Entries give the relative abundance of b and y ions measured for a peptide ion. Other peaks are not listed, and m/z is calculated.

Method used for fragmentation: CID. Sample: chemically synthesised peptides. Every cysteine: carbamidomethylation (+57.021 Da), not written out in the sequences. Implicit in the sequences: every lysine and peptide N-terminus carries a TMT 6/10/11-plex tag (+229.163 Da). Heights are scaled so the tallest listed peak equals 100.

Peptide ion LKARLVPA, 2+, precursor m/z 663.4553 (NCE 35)
187.108|2 (y2)
343.254|4 (b1)
464.329|63 (b4(2+))
492.332|4 (y7(2+))
520.871|65 (b5(2+))
555.361|4 (y5)
570.405|100 (b6(2+))
618.931|13 (b7(2+))
626.398|8 (y6)
700.512|8 (b2)
771.549|4 (b3)
927.650|1 (b4)
983.656|15 (y7)
1040.734|3 (b5)
1139.803|19 (b6)

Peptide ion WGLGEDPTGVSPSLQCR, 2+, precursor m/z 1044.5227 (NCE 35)
416.250|4 (b1)
463.208|1 (y3)
473.271|4 (b2)
576.292|2 (y4)
586.355|9 (b3)
643.377|3 (b4)
663.324|1 (y5)
760.377|7 (y6)
772.419|9 (b5)
808.391|2 (y15(2+))
847.409|10 (y7)
887.446|100 (b6)
946.477|2 (y8)
1003.499|8 (y9)
1085.547|1 (b8)
1104.547|2 (y10)
1142.568|2 (b9)
1201.599|94 (y11)
1241.636|6 (b10)
1316.626|5 (y12)
1328.668|4 (b11)
1445.669|1 (y13)
1502.690|6 (y14)
1512.753|1 (b13)
1615.774|1 (y15)
1672.796|3 (y16)
1913.927|1 (b16)

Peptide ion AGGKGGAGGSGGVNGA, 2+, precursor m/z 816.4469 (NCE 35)
301.207|6 (b1)
358.229|2 (b2)
415.250|2 (b3)
474.231|4 (y6)
507.808|4 (b8(2+))
536.319|5 (b9(2+))
561.263|1 (y7)
579.835|12 (b10(2+))
608.346|8 (b11(2+))
609.325|4 (y13(2+))
618.284|2 (y8)
636.857|49 (b12(2+))
637.836|9 (y14(2+))
666.347|2 (y15(2+))
675.306|5 (y9)
686.391|48 (b13(2+))
743.412|100 (b14(2+))
746.343|7 (y10)
772.508|87 (b4)
829.530|2 (b5)
886.551|5 (b6)
957.588|8 (b7)
1014.610|6 (b8)
1071.631|6 (b9)
1158.663|3 (b10)
1215.685|1 (b11)
1217.644|1 (y13)
1272.706|1 (b12)
1274.665|2 (y14)
1331.687|9 (y15)
1371.775|2 (b13)

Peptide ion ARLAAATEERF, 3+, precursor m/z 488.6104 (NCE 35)
229.158|27 (b2(2+))
321.218|5 (b4(2+))
322.187|23 (y2)
356.737|14 (b5(2+))
376.682|9 (y6(2+))
392.256|18 (b6(2+))
442.779|23 (b7(2+))
447.719|9 (y8(2+))
451.230|82 (y3)
457.308|14 (b2)
507.301|100 (b8(2+))
571.822|45 (b9(2+))
580.273|27 (y4)
582.312|5 (y10(2+))
641.430|27 (b4)
681.320|18 (y5)
752.357|9 (y6)
823.394|5 (y7)
894.432|5 (y8)